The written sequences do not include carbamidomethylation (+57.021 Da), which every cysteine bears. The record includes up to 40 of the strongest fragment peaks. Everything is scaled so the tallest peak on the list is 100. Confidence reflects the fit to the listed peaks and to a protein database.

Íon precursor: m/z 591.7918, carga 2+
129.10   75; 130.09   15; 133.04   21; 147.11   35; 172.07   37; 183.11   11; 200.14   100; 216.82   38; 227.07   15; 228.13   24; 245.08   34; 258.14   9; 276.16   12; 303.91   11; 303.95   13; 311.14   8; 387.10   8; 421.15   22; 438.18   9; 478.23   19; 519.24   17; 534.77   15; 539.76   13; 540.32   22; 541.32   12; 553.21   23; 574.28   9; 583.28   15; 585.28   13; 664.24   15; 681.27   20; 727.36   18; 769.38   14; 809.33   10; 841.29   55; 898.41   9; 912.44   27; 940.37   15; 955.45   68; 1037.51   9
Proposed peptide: NIGEHINEEK (confidence 0.99)
Modifications: none | Chemical formula: C49H79N15O19 | Monoisotopic mass: 1181.5677 Da | Mass error: +1.2 ppm | Matched intensity: 46% | Backbone bonds with an ion: 6 of 9 | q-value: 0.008 | Neutral mass: 1181.569 Da
What each peak is:
y1-18	129.10
y1-17	130.09
y1	147.11
a2	200.14
b2	228.13
y2-18	258.14
y2	276.16
y8(2+)	478.23
y4	519.24
y9(2+)	534.77
prec-17(2+)	583.28
y6	769.38
y8	955.45

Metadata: Sampled organism(s): Mus musculus. Conditions of this sample: genotype: wild type; health: healthy. The digesting enzyme was trypsin. Mass spectrometer Q Exactive HF-X, fragmentation HCD.